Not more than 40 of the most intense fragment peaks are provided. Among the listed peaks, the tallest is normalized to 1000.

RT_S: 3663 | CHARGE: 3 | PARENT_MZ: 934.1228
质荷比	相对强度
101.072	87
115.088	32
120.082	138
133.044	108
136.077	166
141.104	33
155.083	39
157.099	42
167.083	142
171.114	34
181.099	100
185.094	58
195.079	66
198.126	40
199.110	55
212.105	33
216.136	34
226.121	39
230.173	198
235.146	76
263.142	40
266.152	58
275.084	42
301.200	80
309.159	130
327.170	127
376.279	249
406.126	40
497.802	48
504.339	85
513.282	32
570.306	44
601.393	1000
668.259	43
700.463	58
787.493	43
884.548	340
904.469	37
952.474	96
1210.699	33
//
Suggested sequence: VYC[Carbamidomethyl]NMETGQTC[Carbamidomethyl]VFPTQPSVPQK[TMT6plex]
P(correct): 90%
Modified residues: carbamidomethylation on C3, carbamidomethylation on C11 and a TMT 6/10/11-plex tag on K22 | Chemical formula: C118[13C]4H191N30[15N]O38S3 | Calculated mass: 2799.3233 Da | Precursor mass error: +8.3 ppm | Matched intensity: 88% | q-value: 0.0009 | Neutral mass: 2799.347 Da | Order not fixed by the main ion series: V1-Y2, C3-M5, E6-F13, P14-Q16
Interpreted peaks: 376.279 = y1; 504.339 = y2; 601.393 = y3; 301.200 = y3++; 700.463 = y4; 787.493 = y5; 884.548 = y6; 1210.699 = y9; 263.142 = b2; 668.259 = b5; 497.802 = y7-H2O++; 235.146 = a2; 157.099 = internal PS-CO; 167.083 = internal PS-H2O; 171.114 = internal PT-CO; 181.099 = internal PT-H2O; 185.094 = internal PS; 198.126 = internal QP-CO; 199.110 = internal PT; 226.121 = internal QP; 275.084 = internal C[Carbamidomethyl]N; 309.159 = internal PTQ-H2O; 327.170 = internal PTQ; 406.126 = internal C[Carbamidomethyl]NM; 101.072 = Imm-Q; 120.082 = Imm-F; 133.044 = Imm-C(cam); 136.077 = Imm-Y; 230.173 = cleaved tag

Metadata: Topical application of a cactus (Notocactus ottonis) cell extract, minoxidil (positive control) or vehicle was tested for hair growth in mice. Back skin was sampled at 1, 2 and 3 weeks for TMT-based proteomics. Conditions of this sample: organism: Mus musculus; material: skin; treatment: vehicle (propylene glycol, ethanol, water); time: 1 week; fraction: 4. Digestion was done with trypsin. Fragmentation by HCD; spectra measured on Q Exactive.